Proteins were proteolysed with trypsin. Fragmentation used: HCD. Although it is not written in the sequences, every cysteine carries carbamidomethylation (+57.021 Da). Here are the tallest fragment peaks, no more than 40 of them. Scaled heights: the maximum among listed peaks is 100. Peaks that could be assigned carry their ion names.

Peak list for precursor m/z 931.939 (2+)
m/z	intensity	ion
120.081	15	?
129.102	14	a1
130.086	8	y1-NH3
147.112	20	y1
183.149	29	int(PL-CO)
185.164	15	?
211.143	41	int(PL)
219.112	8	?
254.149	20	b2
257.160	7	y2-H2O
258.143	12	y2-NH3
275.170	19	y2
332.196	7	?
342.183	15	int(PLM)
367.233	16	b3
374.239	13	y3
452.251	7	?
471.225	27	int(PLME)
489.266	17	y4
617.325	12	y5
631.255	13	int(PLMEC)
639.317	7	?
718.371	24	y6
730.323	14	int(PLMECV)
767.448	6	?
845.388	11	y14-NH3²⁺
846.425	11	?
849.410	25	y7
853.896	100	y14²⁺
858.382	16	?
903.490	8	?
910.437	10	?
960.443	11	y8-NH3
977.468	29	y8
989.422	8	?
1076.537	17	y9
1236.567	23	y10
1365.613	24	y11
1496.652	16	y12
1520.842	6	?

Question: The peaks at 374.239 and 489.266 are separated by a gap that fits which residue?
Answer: Peak-to-peak difference 115.027; matches aspartate (D), residue mass 115.027.

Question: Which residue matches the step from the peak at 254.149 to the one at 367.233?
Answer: gap=113.084; residue=leucine or isoleucine (L/I); residue mass=113.084

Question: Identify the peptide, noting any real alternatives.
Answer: [Carbamyl]-LPLMECVQMTQDVQK
Chance of being right: 0.99
Alternative assignments: none close

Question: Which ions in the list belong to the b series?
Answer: b2 and b3.